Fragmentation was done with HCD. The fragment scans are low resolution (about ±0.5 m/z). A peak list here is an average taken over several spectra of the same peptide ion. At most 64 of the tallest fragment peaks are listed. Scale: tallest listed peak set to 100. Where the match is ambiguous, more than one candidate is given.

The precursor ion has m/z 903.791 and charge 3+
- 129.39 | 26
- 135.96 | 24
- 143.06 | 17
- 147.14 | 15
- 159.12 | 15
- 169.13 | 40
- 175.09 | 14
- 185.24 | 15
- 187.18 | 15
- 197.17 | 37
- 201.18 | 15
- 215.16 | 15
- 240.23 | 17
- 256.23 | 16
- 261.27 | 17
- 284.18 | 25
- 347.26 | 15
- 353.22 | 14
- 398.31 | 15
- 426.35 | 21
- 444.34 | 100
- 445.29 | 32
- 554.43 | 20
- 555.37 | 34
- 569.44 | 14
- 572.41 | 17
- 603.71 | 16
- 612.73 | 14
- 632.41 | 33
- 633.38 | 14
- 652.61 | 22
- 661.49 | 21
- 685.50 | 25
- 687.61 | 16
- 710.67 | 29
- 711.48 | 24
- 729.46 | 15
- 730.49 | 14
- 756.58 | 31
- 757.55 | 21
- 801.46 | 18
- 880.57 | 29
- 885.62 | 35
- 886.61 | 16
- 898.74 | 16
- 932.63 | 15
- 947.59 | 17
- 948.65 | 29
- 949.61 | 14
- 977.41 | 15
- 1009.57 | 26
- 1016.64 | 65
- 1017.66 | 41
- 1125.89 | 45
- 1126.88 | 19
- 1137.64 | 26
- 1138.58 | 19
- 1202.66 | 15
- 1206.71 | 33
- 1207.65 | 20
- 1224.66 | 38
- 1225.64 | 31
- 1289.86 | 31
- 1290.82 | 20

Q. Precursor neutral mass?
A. That works out to 2708.351 Da: (m/z − 1.00728) × 3.

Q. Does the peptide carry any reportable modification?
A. Yes. The peptide carries the following: carbamidomethylation on C4.

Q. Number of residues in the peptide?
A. 25 residues in total.

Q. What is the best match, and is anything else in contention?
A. AVEC(cam)LHGIEQSPVSSVMEAIQPSLK, probability 0.99

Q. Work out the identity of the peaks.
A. y1 147.14 | y3 347.26 | y4-H2O 426.35 | y4 444.34 | y4 isotope 445.29 | y5-H2O 554.43 | b5-H2O or y5-NH3 555.37 | b10²⁺ 569.44 | y5 572.41 | b12-H2O²⁺ 652.61 | b12²⁺ 661.49 | y6 685.50 | y7 756.58 | b8 880.57 | y8 885.62 | y8 isotope 886.61 | b18²⁺ 977.41 | b9 1009.57 | y9 1016.64 | y9 isotope 1017.66 | y21²⁺ 1125.89 | b10 1137.64 | b10 isotope 1138.58 | y11 1202.66 | b11-H2O 1206.71 | b11 1224.66 | y12 1289.86 | y12 isotope 1290.82

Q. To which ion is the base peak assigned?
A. What appears at m/z 444.34 is y4, namely the last 4 residues (PSLK), charge 1+.

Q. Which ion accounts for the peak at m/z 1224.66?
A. The peak at m/z 1224.66 is assigned to b11, which represents the first 11 residues (AVECLHGIEQS), charge 1+.

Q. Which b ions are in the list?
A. b8, b9, b10, b11, b12 and b18.

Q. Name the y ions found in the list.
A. y1, y3, y4, y5, y6, y7, y8, y9, y11, y12 and y21.